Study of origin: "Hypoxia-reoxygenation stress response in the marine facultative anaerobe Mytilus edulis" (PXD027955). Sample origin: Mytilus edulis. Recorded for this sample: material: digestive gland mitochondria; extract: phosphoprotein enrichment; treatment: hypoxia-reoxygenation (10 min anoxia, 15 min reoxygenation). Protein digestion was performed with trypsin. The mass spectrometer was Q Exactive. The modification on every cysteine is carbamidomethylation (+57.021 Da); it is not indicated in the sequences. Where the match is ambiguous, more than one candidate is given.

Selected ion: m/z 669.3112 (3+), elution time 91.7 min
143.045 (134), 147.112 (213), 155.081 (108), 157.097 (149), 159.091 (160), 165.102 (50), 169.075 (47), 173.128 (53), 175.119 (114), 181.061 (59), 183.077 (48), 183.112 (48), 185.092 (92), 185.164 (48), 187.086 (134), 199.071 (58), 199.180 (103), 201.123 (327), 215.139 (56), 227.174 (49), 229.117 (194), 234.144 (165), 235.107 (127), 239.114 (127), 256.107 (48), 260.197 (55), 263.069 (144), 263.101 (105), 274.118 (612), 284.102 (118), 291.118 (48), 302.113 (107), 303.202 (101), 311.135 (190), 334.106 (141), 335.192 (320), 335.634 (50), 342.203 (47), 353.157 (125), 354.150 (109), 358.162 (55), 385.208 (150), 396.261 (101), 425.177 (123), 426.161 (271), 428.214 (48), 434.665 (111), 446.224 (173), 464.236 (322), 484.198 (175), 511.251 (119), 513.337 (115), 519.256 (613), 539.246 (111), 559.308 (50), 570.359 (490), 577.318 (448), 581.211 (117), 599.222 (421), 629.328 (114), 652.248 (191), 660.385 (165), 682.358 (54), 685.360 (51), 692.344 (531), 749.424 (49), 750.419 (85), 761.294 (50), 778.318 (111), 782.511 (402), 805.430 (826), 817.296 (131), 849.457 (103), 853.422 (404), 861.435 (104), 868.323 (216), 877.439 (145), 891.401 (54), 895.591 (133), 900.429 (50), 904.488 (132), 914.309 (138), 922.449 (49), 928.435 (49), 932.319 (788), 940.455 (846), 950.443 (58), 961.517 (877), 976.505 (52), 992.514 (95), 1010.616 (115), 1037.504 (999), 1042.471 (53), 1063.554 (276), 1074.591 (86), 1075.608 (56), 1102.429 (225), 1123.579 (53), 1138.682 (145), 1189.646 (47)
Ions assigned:
* 147.112 = y1
* 234.144 = y2
* 335.192 = y3
* 464.236 = y4
* 577.318 = y5
* 692.344 = y6
* 805.430 = y7
* 904.488 = y8
* 961.517 = y9
* 1074.591 = y10
* 239.114 = b2
* 353.157 = b3
* 484.198 = b4
* 599.222 = b5
* 335.634 = b6^2
* 817.296 = b7
* 932.319 = b8
* 1102.429 = b10
* 446.224 = y4-18
* 559.308 = y5-18
* 581.211 = b5-18
* 652.248 = b6-18
* 868.323 = b8-64
* 914.309 = b8-18
* 334.106 = int. DAM[+15.9949]
* 342.203 = int. LDI
* 358.162 = int. DIE
* 385.208 = int. DLGV
Top candidate: HTNMDAM[+15.9949]DLGVLDIETSK
ID confidence: 99%
Calculated monoisotopic mass: 2004.9132 Da; Precursor mass error: -0.7 ppm; Share of listed intensity explained: 40%; Bonds covered: 16 of 17; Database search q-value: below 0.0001; Measured neutral mass: 2004.912 Da; Stretches of unproven order: H1-T2